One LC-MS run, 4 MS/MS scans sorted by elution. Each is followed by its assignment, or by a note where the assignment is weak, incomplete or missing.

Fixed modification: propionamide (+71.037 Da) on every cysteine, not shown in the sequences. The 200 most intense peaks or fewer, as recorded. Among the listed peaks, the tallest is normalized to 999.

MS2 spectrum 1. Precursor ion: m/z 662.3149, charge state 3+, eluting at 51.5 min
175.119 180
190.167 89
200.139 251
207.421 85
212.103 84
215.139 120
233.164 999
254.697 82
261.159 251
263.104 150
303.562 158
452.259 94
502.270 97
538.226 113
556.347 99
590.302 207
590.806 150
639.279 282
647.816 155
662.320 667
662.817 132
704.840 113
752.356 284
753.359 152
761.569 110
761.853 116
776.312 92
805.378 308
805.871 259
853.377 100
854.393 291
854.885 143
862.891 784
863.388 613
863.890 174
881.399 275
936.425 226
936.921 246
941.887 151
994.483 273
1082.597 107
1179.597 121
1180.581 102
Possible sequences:
#1 LFDSNNDGKLELTEM[+31.9898]AR | 0.85
Assigned peaks: y(1) +R 175.119, y(4) +EM[+31.9898]A 538.226, y(5) +T 639.279, y(6) +L 752.356, y(7) +E 881.399, y(8) +L 994.483, y(10) +GK 1179.597, y(10)^2 590.302, y(11)^2 +D 647.816, y(12)^2 +N 704.840, y(13)^2 +N 761.853, y(14)^2 +S 805.378, y(15)^2 +D 862.891, y(16)^2 +F 936.425, b(2) +LF 261.159, a(2) 233.164, LT internal 215.139, FD internal 263.104, y(10)^2 isotope 590.806, y(6) isotope 753.359, y(15)^2 isotope 863.388, y(15)^2 2nd isotope 863.890, y(16)^2 isotope 936.921

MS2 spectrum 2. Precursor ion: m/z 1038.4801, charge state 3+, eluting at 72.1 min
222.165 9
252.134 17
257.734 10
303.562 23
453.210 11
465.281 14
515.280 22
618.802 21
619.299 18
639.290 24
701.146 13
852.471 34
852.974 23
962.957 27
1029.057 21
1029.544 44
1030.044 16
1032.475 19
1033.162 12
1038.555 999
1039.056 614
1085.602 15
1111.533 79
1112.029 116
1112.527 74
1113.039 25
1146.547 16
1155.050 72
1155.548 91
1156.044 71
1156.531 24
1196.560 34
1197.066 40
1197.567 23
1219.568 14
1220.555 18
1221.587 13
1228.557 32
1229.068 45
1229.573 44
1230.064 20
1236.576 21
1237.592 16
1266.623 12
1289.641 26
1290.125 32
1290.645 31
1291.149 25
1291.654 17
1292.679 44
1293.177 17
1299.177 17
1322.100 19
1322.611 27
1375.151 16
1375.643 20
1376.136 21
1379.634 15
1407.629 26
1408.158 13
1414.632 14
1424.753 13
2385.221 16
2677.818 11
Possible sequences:
#1 GQLGNWM[+15.9949]SPAEFQQAVDERFPGCMLGR as its M+2 isotope | 0.50
#2 GQLGN[+0.9840]WM[+15.9949]SPAEFQQAVDERFPGCMLGR as its M+1 isotope | 0.05
Assigned peaks (best match): y(10) 1236.576, y(10)^2 618.802, y(16)^2 962.957, y(19)^2 +PAE 1111.533, y(20)^2 +S 1155.050, y(21)^2 +M[+15.9949] 1228.557, y(10)-NH3 1219.568, y(20)-NH3^2 1146.547, y(21)-CH4SO^2 1196.560, b(5)-NH3 453.210, b(6)-NH3 639.290, y(10)^2 isotope 619.299, y(19)^2 isotope 1112.029, y(19)^2 2nd isotope 1112.527, y(20)^2 isotope 1155.548, y(20)^2 2nd isotope 1156.044, y(21)-CH4SO^2 isotope 1197.066, y(21)-CH4SO^2 2nd isotope 1197.567, y(21)^2 isotope 1229.068, y(21)^2 2nd isotope 1229.573, y(21)^2 3rd isotope 1230.064

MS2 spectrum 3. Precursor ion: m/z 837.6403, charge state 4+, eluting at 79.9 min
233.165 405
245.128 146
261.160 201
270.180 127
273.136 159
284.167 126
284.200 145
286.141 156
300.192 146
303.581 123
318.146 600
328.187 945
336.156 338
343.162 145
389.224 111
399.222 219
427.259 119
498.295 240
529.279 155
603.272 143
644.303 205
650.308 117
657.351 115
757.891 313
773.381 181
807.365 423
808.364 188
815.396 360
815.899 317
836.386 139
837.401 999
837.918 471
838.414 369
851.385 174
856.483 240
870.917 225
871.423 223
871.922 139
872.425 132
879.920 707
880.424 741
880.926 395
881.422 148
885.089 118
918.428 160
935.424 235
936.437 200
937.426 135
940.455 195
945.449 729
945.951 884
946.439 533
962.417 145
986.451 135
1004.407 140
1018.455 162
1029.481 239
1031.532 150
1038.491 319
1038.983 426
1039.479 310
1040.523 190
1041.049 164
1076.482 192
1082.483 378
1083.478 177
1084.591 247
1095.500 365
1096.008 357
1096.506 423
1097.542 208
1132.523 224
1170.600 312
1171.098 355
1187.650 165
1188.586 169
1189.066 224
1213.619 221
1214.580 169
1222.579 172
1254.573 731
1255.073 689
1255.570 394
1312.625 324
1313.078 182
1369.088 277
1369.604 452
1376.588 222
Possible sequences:
#1 STFLGDWYSVNWMEDSDVEDLTKETLHK as its M+2 isotope | 0.90
Assigned peaks: y(2) +HK 284.167, y(4) +TL 498.295, y(7) +TKE 856.483, y(9) +DL 1084.591, y(10) +E 1213.619, y(13)^2 +SDV 757.891, y(14)^2 +D 815.396, y(15)^2 +E 879.920, y(16)^2 +M 945.449, y(17)^2 +W 1038.491, y(18)^2 +N 1095.500, b(3) +STF 336.156, b(7) 807.365, y(15)-H2O^2 870.917, y(17)-H2O^2 1029.481, b(3)-H2O 318.146, b(6)-H2O 603.272, LGD internal 286.141, b(7) isotope 808.364, y(14)^2 isotope 815.899, y(15)-H2O^2 isotope 871.423, y(15)-H2O^2 2nd isotope 871.922, y(15)-H2O^2 3rd isotope 872.425, y(15)^2 isotope 880.424, y(15)^2 2nd isotope 880.926, y(15)^2 3rd isotope 881.422, y(16)^2 isotope 945.951, y(18)^2 isotope 1096.008, y(18)^2 2nd isotope 1096.506

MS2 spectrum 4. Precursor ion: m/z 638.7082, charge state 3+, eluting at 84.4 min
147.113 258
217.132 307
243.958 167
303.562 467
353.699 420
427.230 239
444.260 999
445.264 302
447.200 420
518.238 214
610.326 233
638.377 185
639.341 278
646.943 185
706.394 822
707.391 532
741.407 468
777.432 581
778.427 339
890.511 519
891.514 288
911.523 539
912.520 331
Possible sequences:
#1 IGLNETLLGIIAPFW[+15.9949]LK | 0.35
Assigned peaks: y(1) +K 147.113, y(5) 706.394, y(5)^2 353.699, y(6) +A 777.432, y(7) +I 890.511, b(9) 911.523, y(3)-H2O 444.260, b(6)-H2O 610.326, PFW[+15.9949] internal 447.200, APFW[+15.9949] internal 518.238, y(3)-H2O isotope 445.264, y(7) isotope 891.514, b(9) isotope 912.520

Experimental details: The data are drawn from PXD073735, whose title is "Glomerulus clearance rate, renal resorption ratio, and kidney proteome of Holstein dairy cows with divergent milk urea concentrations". Taxon: Bos taurus. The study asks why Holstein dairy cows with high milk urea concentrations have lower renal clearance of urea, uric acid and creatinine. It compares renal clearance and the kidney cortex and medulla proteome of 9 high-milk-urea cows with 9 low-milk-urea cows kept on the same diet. Experimental condition: strain: German Holstein; material: kidney cortex and medulla; medium: total mixed ration, 15% crude protein. Protease: trypsin. Note that the instrument was Q Exactive HF.